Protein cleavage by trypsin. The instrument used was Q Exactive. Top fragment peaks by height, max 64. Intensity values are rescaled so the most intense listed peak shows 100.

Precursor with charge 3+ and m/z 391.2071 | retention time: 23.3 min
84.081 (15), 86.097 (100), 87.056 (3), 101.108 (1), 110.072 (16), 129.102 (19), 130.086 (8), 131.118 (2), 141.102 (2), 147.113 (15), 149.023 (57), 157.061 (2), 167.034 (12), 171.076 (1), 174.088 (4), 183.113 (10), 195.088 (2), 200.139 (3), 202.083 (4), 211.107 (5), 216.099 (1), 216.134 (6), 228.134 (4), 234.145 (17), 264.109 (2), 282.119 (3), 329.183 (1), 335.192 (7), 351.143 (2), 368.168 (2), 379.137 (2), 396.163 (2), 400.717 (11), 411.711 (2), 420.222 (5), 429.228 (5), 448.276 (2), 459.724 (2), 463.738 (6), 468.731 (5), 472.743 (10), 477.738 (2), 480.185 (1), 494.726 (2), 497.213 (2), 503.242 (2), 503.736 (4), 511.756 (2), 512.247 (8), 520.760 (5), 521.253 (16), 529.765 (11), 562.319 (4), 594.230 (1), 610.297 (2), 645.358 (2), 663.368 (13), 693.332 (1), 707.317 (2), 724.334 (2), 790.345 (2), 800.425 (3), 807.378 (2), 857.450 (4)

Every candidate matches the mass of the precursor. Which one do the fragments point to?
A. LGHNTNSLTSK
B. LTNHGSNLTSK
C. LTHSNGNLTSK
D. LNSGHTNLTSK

D: LNSGHTNLTSK. Match counts for b and y ions: 6 for A, 9 for B, 8 for C and 15 for D.

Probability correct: 99%
Interpreted peaks:
m/z 84.081: imm. K-NH3
m/z 86.097: imm. L/I
m/z 87.056: imm. N
m/z 101.108: imm. K
m/z 110.072: imm. H
m/z 129.102: y1-H2O
m/z 130.086: y1-NH3
m/z 147.113: y1
m/z 174.088: internal NS-CO
m/z 195.088: internal GH
m/z 200.139: a2
m/z 202.083: internal NS
m/z 211.107: b2-NH3
m/z 216.099: internal TN
m/z 216.134: y2-H2O
m/z 228.134: b2
m/z 234.145: y2
m/z 264.109: internal SGH-H2O
m/z 282.119: internal SGH
m/z 329.183: internal TNL
m/z 335.192: y3
m/z 396.163: internal NSGH
m/z 400.717: y7++
m/z 420.222: y8-H2O++
m/z 429.228: y8++
m/z 448.276: y4
m/z 463.738: y9-H2O++
m/z 472.743: y9++
m/z 520.760: y10-H2O++
m/z 521.253: y10-NH3++
m/z 529.765: y10++
m/z 562.319: y5
m/z 610.297: b6
m/z 645.358: y6-H2O
m/z 663.368: y6
m/z 707.317: b7-NH3
m/z 724.334: b7
m/z 800.425: y7
m/z 857.450: y8